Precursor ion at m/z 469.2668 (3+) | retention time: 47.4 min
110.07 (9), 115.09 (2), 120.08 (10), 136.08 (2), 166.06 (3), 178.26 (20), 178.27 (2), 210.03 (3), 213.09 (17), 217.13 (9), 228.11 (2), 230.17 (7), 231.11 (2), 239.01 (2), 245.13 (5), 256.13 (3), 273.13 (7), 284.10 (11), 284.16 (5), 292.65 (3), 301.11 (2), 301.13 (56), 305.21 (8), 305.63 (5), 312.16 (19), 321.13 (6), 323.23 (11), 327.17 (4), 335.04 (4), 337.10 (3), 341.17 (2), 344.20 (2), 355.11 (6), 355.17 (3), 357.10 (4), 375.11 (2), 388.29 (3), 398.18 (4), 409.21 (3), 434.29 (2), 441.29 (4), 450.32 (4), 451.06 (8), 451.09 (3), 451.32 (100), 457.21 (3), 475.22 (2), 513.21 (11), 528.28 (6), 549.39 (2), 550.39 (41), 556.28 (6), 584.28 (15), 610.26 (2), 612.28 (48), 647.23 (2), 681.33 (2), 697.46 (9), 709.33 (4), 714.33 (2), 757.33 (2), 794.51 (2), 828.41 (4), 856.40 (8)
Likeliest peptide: YHPDVPFVK(tmtpro), 99%
Precursor error: +4.2 ppm; Backbone bonds with an ion: 7 of 8; Taxon: Mus musculus; Neutral mass: 1404.779 Da; Order taken from the database: Y1-H2
Assignments: 451.32 y1 +K(tmtpro), 550.39 y2 +V, 697.46 y3 +F, 794.51 y4 +P, 301.13 b2 +YH, 398.18 b3 +P, 513.21 b4 +D, 612.28 b5 +V, 709.33 b6 +P, 355.17 b6++, 856.40 b7 +F, 434.29 y1-NH3, 273.13 a2, 584.28 a5, 681.33 a6, 828.41 a7, 213.09 internal PD, 217.13 internal PF-CO, 245.13 internal PF, 312.16 internal PDV, 344.20 internal VPF, 409.21 internal PDVP, 556.28 internal PDVPF, 110.07 H immonium, 120.08 F immonium, 136.08 Y immonium, 305.21 whole tag

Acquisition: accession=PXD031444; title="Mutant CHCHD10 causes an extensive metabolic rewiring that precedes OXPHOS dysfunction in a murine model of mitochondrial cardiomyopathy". The material is from Mus musculus. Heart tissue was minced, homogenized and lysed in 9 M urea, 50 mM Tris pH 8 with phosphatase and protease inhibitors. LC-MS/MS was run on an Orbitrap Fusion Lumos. Recorded for this sample: material: heart. Digestion enzyme: trypsin. How were the spectra acquired? On Orbitrap Fusion Lumos, using HCD.